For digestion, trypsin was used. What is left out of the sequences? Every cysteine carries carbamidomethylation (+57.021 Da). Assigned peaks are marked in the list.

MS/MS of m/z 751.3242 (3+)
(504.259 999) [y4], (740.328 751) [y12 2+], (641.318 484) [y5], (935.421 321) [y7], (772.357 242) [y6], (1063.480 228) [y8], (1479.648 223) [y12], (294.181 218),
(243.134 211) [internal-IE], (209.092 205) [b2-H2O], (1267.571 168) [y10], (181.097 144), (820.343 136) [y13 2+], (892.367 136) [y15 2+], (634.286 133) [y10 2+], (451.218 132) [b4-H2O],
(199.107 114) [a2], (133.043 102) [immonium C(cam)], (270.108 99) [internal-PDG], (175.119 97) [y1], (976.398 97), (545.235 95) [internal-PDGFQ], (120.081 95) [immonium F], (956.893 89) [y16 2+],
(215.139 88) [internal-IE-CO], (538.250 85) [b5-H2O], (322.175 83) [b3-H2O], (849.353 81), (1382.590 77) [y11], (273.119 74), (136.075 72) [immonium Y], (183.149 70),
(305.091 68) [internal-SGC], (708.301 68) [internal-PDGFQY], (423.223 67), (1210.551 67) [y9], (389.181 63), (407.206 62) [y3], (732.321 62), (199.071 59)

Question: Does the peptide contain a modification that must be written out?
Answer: None to report.

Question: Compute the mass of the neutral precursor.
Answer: 2250.951 Da, the result of (m/z minus 1.00728) times 3.

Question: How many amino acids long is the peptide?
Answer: 19 residues in total.

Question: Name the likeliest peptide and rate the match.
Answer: EPIESGCPDGFQYMHPTMR [high]